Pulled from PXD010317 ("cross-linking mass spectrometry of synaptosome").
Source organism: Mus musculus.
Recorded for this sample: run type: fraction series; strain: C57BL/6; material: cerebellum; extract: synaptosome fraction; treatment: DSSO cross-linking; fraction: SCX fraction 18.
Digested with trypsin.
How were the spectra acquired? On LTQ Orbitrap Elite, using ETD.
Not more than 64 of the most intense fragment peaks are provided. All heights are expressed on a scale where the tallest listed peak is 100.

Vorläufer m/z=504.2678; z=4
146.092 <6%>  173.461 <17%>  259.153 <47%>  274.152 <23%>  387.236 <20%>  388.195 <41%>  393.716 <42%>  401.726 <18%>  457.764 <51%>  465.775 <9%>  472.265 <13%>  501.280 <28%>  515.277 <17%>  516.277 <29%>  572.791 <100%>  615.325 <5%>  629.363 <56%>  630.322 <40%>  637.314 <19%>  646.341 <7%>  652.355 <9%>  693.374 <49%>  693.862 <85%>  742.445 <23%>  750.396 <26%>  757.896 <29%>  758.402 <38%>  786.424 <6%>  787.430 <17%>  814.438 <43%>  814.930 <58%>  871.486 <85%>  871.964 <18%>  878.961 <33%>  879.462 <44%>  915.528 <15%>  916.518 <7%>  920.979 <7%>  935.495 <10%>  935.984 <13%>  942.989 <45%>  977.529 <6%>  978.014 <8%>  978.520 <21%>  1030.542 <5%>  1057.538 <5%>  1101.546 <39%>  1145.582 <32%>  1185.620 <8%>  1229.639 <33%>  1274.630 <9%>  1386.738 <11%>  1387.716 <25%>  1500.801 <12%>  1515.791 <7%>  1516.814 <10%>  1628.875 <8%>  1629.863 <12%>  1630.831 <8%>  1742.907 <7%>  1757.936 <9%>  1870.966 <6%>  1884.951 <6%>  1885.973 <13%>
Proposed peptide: QQLELLEDDKRELEQK
ID confidence: near certain
Modifications: none | Precursor mass error: +2.1 ppm | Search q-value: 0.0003 | Protein match: Shootin-1 (Shtn1, Q8K2Q9) | Organism: Mus musculus | Order not fixed by the main ion series: none
Peak annotations: [(572.791, "z9++"), (871.486, "c7"), (629.363, "c5"), (457.764, "z7++"), (693.374, "c11++"), (259.153, "z2"), (942.989, "c15++"), (879.462, "c14++ iso1"), (814.438, "c13++"), (393.716, "z6++"), (388.195, "z3"), (630.322, "z5"), (1101.546, "c9"), (758.402, "c12++ iso1"), (1229.639, "c10"), (878.961, "c14++"), (1145.582, "z9+H"), (516.277, "c4"), (757.896, "c12++"), (501.280, "z4"), (750.396, "z12++"), (1387.716, "z11+H"), (274.152, "c2"), (742.445, "c6"), (387.236, "c3"), (637.314, "z10++"), (787.430, "z6+H"), (515.277, "z8++"), (915.528, "z7+H"), (1500.801, "z12+H"), (935.495, "z15++"), (1274.630, "z10+H"), (1757.936, "y14"), (646.341, "y5"), (146.092, "c1"), (786.424, "z6"), (615.325, "c10++")]